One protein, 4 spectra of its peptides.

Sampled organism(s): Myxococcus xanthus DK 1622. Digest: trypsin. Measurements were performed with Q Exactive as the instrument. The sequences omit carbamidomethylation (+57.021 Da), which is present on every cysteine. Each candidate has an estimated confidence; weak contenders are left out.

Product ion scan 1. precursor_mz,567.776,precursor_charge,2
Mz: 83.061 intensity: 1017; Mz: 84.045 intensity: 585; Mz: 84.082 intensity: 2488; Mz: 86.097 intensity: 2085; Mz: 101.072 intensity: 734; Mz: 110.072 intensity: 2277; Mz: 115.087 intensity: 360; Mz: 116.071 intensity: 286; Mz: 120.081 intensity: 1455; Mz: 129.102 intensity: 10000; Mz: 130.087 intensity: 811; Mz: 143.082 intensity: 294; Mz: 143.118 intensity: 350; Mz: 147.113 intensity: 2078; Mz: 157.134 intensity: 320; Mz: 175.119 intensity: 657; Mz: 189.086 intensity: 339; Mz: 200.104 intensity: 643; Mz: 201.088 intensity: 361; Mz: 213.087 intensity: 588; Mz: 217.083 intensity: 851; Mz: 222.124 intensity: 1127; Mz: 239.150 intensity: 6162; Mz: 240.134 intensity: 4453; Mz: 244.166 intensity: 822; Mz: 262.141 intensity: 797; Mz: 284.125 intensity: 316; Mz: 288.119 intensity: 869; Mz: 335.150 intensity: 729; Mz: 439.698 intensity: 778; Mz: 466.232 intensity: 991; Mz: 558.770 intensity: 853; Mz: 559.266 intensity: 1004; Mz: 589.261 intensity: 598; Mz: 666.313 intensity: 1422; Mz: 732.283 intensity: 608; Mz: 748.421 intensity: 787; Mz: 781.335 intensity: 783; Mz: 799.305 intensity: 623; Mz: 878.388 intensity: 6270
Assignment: QKPDAEGFDK (99%)
Ion assignments:
Mz: 83.061 intensity: 1017 annotation: ?; Mz: 84.045 intensity: 585 annotation: Imm-E-H2O; Mz: 84.082 intensity: 2488 annotation: Imm-K-NH3; Mz: 86.097 intensity: 2085 annotation: ?; Mz: 101.072 intensity: 734 annotation: a1; Mz: 110.072 intensity: 2277 annotation: ?; Mz: 115.087 intensity: 360 annotation: ?; Mz: 116.071 intensity: 286 annotation: ?; Mz: 120.081 intensity: 1455 annotation: Imm-F; Mz: 129.102 intensity: 10000 annotation: y1-H2O; Mz: 130.087 intensity: 811 annotation: y1-NH3; Mz: 143.082 intensity: 294 annotation: ?; Mz: 143.118 intensity: 350 annotation: ?; Mz: 147.113 intensity: 2078 annotation: y1; Mz: 157.134 intensity: 320 annotation: ?; Mz: 175.119 intensity: 657 annotation: ?; Mz: 189.086 intensity: 339 annotation: ?; Mz: 200.104 intensity: 643 annotation: ?; Mz: 201.088 intensity: 361 annotation: int AE; Mz: 213.087 intensity: 588 annotation: int PD; Mz: 217.083 intensity: 851 annotation: ?; Mz: 222.124 intensity: 1127 annotation: ?; Mz: 239.150 intensity: 6162 annotation: b2-H2O; Mz: 240.134 intensity: 4453 annotation: b2-NH3; Mz: 244.166 intensity: 822 annotation: ?; Mz: 262.141 intensity: 797 annotation: y2; Mz: 284.125 intensity: 316 annotation: int PDA; Mz: 288.119 intensity: 869 annotation: ?; Mz: 335.150 intensity: 729 annotation: ?; Mz: 439.698 intensity: 778 annotation: y8 2+; Mz: 466.232 intensity: 991 annotation: y4; Mz: 558.770 intensity: 853 annotation: p-H2O 2+; Mz: 559.266 intensity: 1004 annotation: p-NH3 2+; Mz: 589.261 intensity: 598 annotation: ?; Mz: 666.313 intensity: 1422 annotation: y6; Mz: 732.283 intensity: 608 annotation: ?; Mz: 748.421 intensity: 787 annotation: ?; Mz: 781.335 intensity: 783 annotation: y7; Mz: 799.305 intensity: 623 annotation: ?; Mz: 878.388 intensity: 6270 annotation: y8

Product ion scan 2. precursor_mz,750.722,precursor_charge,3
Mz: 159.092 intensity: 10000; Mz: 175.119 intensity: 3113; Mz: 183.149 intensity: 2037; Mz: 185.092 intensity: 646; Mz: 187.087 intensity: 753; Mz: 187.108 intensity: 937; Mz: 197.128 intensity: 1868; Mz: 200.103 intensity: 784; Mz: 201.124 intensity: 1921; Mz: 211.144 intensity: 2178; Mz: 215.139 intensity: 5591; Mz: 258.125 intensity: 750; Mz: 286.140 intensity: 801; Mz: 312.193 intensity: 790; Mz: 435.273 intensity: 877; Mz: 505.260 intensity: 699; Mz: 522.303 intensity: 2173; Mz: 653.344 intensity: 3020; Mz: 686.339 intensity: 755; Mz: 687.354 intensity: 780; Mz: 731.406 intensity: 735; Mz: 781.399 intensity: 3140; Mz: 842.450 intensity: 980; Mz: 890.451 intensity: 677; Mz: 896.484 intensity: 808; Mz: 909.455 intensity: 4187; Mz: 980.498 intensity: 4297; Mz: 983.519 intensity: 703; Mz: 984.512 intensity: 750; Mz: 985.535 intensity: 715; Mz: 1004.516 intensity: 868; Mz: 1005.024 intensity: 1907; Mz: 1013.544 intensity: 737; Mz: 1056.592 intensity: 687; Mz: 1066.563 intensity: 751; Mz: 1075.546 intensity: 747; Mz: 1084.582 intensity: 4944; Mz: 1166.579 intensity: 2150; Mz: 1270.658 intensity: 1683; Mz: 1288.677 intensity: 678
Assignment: EIPLRDFAAAWAQQMSFLR (99%)
Ion assignments:
Mz: 159.092 intensity: 10000 annotation: Imm-W; Mz: 175.119 intensity: 3113 annotation: y1; Mz: 183.149 intensity: 2037 annotation: int IP-CO; Mz: 185.092 intensity: 646 annotation: ?; Mz: 187.087 intensity: 753 annotation: ?; Mz: 187.108 intensity: 937 annotation: ?; Mz: 197.128 intensity: 1868 annotation: ?; Mz: 200.103 intensity: 784 annotation: int AQ; Mz: 201.124 intensity: 1921 annotation: ?; Mz: 211.144 intensity: 2178 annotation: int IP; Mz: 215.139 intensity: 5591 annotation: a2; Mz: 258.125 intensity: 750 annotation: int AW; Mz: 286.140 intensity: 801 annotation: ?; Mz: 312.193 intensity: 790 annotation: a3; Mz: 435.273 intensity: 877 annotation: y3; Mz: 505.260 intensity: 699 annotation: ?; Mz: 522.303 intensity: 2173 annotation: y4; Mz: 653.344 intensity: 3020 annotation: y5; Mz: 686.339 intensity: 755 annotation: ?; Mz: 687.354 intensity: 780 annotation: ?; Mz: 731.406 intensity: 735 annotation: ?; Mz: 781.399 intensity: 3140 annotation: y6; Mz: 842.450 intensity: 980 annotation: ?; Mz: 890.451 intensity: 677 annotation: ?; Mz: 896.484 intensity: 808 annotation: ?; Mz: 909.455 intensity: 4187 annotation: y7; Mz: 980.498 intensity: 4297 annotation: y8; Mz: 983.519 intensity: 703 annotation: ?; Mz: 984.512 intensity: 750 annotation: ?; Mz: 985.535 intensity: 715 annotation: ?; Mz: 1004.516 intensity: 868 annotation: y17 2+; Mz: 1005.024 intensity: 1907 annotation: y17 2+ isotope; Mz: 1013.544 intensity: 737 annotation: b9; Mz: 1056.592 intensity: 687 annotation: a10; Mz: 1066.563 intensity: 751 annotation: b10-H2O; Mz: 1075.546 intensity: 747 annotation: ?; Mz: 1084.582 intensity: 4944 annotation: b10; Mz: 1166.579 intensity: 2150 annotation: y9; Mz: 1270.658 intensity: 1683 annotation: b11; Mz: 1288.677 intensity: 678 annotation: ?

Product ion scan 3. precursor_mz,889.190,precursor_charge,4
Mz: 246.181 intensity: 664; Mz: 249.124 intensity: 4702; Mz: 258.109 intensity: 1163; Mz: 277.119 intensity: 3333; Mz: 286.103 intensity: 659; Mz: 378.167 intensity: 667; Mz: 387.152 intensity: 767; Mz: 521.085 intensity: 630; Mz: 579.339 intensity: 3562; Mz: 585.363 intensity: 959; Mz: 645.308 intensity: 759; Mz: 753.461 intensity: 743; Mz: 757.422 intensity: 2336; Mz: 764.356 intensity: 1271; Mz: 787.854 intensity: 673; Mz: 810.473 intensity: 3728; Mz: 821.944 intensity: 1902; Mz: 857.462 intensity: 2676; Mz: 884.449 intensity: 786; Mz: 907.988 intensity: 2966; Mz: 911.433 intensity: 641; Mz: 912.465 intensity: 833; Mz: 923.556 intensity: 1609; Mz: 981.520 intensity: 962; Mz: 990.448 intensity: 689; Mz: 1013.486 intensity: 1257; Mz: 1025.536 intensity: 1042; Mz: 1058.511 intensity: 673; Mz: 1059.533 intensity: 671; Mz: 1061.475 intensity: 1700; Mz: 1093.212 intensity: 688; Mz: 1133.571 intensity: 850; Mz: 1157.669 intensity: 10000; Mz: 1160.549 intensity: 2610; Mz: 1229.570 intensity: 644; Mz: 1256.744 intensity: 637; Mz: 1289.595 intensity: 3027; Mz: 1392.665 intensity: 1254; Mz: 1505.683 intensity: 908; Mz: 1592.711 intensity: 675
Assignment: FETETRPEAVETDSFTAEGEAVPHLGPAPELVK (99%)
Ion assignments:
Mz: 246.181 intensity: 664 annotation: y2; Mz: 249.124 intensity: 4702 annotation: a2; Mz: 258.109 intensity: 1163 annotation: int AEG; Mz: 277.119 intensity: 3333 annotation: b2; Mz: 286.103 intensity: 659 annotation: ?; Mz: 378.167 intensity: 667 annotation: b3; Mz: 387.152 intensity: 767 annotation: int AEGE; Mz: 521.085 intensity: 630 annotation: ?; Mz: 579.339 intensity: 3562 annotation: y11 2+; Mz: 585.363 intensity: 959 annotation: y5; Mz: 645.308 intensity: 759 annotation: b11 2+; Mz: 753.461 intensity: 743 annotation: y7; Mz: 757.422 intensity: 2336 annotation: y15 2+; Mz: 764.356 intensity: 1271 annotation: b6; Mz: 787.854 intensity: 673 annotation: b14-H2O 2+; Mz: 810.473 intensity: 3728 annotation: y8; Mz: 821.944 intensity: 1902 annotation: y16 2+; Mz: 857.462 intensity: 2676 annotation: y17 2+; Mz: 884.449 intensity: 786 annotation: ?; Mz: 907.988 intensity: 2966 annotation: y18 2+; Mz: 911.433 intensity: 641 annotation: ?; Mz: 912.465 intensity: 833 annotation: ?; Mz: 923.556 intensity: 1609 annotation: y9; Mz: 981.520 intensity: 962 annotation: y19 2+; Mz: 990.448 intensity: 689 annotation: b8; Mz: 1013.486 intensity: 1257 annotation: ?; Mz: 1025.536 intensity: 1042 annotation: ?; Mz: 1058.511 intensity: 673 annotation: ?; Mz: 1059.533 intensity: 671 annotation: y30 3+; Mz: 1061.475 intensity: 1700 annotation: ?; Mz: 1093.212 intensity: 688 annotation: y31 3+; Mz: 1133.571 intensity: 850 annotation: ?; Mz: 1157.669 intensity: 10000 annotation: y11; Mz: 1160.549 intensity: 2610 annotation: b10; Mz: 1229.570 intensity: 644 annotation: ?; Mz: 1256.744 intensity: 637 annotation: y12; Mz: 1289.595 intensity: 3027 annotation: b11; Mz: 1392.665 intensity: 1254 annotation: ?; Mz: 1505.683 intensity: 908 annotation: b13; Mz: 1592.711 intensity: 675 annotation: b14

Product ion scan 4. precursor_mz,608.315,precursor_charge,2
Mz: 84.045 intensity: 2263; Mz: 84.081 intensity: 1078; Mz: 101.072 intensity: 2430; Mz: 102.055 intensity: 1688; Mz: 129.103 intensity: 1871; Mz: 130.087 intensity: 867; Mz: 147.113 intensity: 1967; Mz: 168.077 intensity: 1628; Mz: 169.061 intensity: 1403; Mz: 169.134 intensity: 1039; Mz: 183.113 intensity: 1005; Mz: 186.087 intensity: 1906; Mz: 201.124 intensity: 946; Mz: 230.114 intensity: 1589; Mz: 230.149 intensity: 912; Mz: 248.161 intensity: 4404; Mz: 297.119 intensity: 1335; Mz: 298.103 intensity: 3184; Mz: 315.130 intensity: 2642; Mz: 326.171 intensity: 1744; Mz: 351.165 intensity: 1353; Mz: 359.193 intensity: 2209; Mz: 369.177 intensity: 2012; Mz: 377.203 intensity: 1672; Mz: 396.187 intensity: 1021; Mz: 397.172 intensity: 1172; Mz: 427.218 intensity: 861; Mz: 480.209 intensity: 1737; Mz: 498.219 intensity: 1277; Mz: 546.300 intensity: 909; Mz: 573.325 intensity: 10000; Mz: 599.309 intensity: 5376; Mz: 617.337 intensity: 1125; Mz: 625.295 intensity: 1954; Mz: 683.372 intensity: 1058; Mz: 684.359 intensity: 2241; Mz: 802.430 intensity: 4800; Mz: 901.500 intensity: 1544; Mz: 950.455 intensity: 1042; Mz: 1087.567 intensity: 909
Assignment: QGEVTQPVETK (99%)
Ion assignments:
Mz: 84.045 intensity: 2263 annotation: Imm-E-H2O; Mz: 84.081 intensity: 1078 annotation: Imm-K-NH3; Mz: 101.072 intensity: 2430 annotation: a1; Mz: 102.055 intensity: 1688 annotation: Imm-E; Mz: 129.103 intensity: 1871 annotation: y1-H2O; Mz: 130.087 intensity: 867 annotation: y1-NH3; Mz: 147.113 intensity: 1967 annotation: y1; Mz: 168.077 intensity: 1628 annotation: b2-H2O; Mz: 169.061 intensity: 1403 annotation: b2-NH3; Mz: 169.134 intensity: 1039 annotation: ?; Mz: 183.113 intensity: 1005 annotation: int VT-H2O; Mz: 186.087 intensity: 1906 annotation: b2; Mz: 201.124 intensity: 946 annotation: int VT; Mz: 230.114 intensity: 1589 annotation: int TQ; Mz: 230.149 intensity: 912 annotation: y2-H2O; Mz: 248.161 intensity: 4404 annotation: y2; Mz: 297.119 intensity: 1335 annotation: b3-H2O; Mz: 298.103 intensity: 3184 annotation: b3-NH3; Mz: 315.130 intensity: 2642 annotation: b3; Mz: 326.171 intensity: 1744 annotation: int PVE; Mz: 351.165 intensity: 1353 annotation: ?; Mz: 359.193 intensity: 2209 annotation: y3-H2O; Mz: 369.177 intensity: 2012 annotation: ?; Mz: 377.203 intensity: 1672 annotation: y3; Mz: 396.187 intensity: 1021 annotation: b4-H2O; Mz: 397.172 intensity: 1172 annotation: b4-NH3; Mz: 427.218 intensity: 861 annotation: int PVET; Mz: 480.209 intensity: 1737 annotation: ?; Mz: 498.219 intensity: 1277 annotation: b5-NH3; Mz: 546.300 intensity: 909 annotation: ?; Mz: 573.325 intensity: 10000 annotation: y5; Mz: 599.309 intensity: 5376 annotation: p-H2O 2+; Mz: 617.337 intensity: 1125 annotation: ?; Mz: 625.295 intensity: 1954 annotation: b6-H2O; Mz: 683.372 intensity: 1058 annotation: y6-H2O; Mz: 684.359 intensity: 2241 annotation: y6-NH3; Mz: 802.430 intensity: 4800 annotation: y7; Mz: 901.500 intensity: 1544 annotation: y8; Mz: 950.455 intensity: 1042 annotation: b9-H2O; Mz: 1087.567 intensity: 909 annotation: y10

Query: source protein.
Periplasmic chaperone PpiD (MXAN_2644, Q1D910).

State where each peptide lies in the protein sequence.
EIPLRDFAAAWAQQMSFLR (55-73), QGEVTQPVETK (325-335), FETETRPEAVETDSFTAEGEAVPHLGPAPELVK (408-440), QKPDAEGFDK (470-479).

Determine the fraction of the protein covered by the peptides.
14% (73 of 524 residues).